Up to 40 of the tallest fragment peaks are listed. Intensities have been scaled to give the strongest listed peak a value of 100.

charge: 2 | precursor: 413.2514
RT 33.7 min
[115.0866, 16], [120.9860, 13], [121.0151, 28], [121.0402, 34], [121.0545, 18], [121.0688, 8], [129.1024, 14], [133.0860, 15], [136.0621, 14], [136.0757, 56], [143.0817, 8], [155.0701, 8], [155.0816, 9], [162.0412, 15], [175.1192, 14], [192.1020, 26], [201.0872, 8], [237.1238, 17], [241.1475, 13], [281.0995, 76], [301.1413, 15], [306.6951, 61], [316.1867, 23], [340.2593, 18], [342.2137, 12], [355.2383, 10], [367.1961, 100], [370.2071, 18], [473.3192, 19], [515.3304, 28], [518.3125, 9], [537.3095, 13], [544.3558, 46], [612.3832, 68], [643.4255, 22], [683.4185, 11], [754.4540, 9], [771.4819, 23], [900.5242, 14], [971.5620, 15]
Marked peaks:
115.0866 a2
143.0817 b2
175.1192 y1
306.6951 y6(2+)
342.2137 y7(2+)
515.3304 y5
612.3832 y6
683.4185 y7
754.4540 y8
Sequences that fit: {"AAAPGALVR": "99%"}
PTMs: none | Explained intensity: 24% | Backbone bonds with an ion: 5 of 8 | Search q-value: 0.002 | Species: Homo sapiens | Residues the ladder does not order: G5-V8
Probably co-isolated: YTAEQVAAVKR [z=3] - y4 473.3192, y5 544.3558, y6 643.4255, y7 771.4819, y8 900.5242, y9 971.5620

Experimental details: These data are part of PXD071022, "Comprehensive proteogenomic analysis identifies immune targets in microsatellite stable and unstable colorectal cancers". Species of origin: Homo sapiens. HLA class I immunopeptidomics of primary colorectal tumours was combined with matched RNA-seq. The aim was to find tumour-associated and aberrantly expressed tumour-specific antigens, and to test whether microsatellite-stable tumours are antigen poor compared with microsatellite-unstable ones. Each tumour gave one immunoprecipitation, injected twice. The sample: material: primary tumor tissue (colon); clinical group: colorectal adenocarcinoma; extract: HLA class I peptides (W6/32 immunoprecipitation). The spectra come from peptides that were not subjected to protease digestion. Instrument used: Orbitrap Ascend.